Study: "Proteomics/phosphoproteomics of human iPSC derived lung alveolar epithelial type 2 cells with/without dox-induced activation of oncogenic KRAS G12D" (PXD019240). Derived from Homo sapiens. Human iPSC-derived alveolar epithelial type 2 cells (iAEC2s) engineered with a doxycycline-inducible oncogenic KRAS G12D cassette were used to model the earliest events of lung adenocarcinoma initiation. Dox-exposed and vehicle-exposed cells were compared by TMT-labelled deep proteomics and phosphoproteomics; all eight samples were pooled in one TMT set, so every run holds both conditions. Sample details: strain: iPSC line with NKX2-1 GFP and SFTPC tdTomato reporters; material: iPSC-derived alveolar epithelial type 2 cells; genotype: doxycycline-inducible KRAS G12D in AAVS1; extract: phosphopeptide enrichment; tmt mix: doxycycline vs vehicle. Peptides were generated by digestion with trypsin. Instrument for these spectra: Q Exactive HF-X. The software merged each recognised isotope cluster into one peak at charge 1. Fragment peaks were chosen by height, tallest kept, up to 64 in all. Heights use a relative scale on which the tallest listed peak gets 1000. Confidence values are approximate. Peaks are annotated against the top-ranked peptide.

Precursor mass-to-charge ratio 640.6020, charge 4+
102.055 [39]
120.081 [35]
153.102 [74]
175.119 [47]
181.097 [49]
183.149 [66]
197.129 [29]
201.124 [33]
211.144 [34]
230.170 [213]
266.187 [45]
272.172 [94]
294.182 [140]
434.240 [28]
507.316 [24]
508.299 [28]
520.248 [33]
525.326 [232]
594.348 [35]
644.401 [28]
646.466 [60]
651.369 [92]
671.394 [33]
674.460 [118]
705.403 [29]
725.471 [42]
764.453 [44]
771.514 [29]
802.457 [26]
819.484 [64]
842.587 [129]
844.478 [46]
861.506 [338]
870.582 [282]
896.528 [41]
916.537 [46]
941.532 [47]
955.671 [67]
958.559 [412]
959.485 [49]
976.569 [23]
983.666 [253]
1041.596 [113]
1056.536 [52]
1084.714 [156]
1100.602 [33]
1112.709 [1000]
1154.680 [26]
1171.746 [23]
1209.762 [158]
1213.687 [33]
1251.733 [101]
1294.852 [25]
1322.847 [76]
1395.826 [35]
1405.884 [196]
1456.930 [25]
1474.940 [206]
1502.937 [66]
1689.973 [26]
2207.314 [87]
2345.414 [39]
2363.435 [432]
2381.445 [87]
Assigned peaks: y1 (175.119) | y2 (272.172) | y4 (525.326) | y8 (959.485) | y9 (1056.536) | b2 (674.460) | b3 (771.514) | b4 (870.582) | b5 (983.666) | b6 (1112.709) | b7 (1209.762) | b8 (1322.847) | y4-H2O (507.316) | y4-NH3 (508.299) | y5-H3PO4 (594.348) | y6-H3PO4 (651.369) | y7-H3PO4 (764.453) | y8-H3PO4 (861.506) | y9-H3PO4 (958.559) | b9-H3PO4 (1405.884) | b10-H3PO4 (1502.937) | a2 (646.466) | a4 (842.587) | a5 (955.671) | a6 (1084.714) | a8 (1294.852) | int. PL-CO (183.149) | int. PV (197.129) | int. PL (211.144) | immonium E (102.055) | tag ion (230.170)
Assignment: (tmt)-SK(tmt)PVLEPLT(ph)PPLGS(ph)PRPR [99%]
Mods: a TMT 6/10/11-plex tag on the N-terminus, a TMT 6/10/11-plex tag on K2, phosphorylation on T9 and phosphorylation on S14 | Theoretical neutral mass: 2558.3793 Da | Backbone bonds with an ion: 12 of 17 | Protein match: Pleckstrin homology domain-containing family G member 2 (PLEKHG2, Q9H7P9) | Measured neutral mass: 2558.379 Da | Stretches of unproven order: S1-K2, P11-S14, P15-R16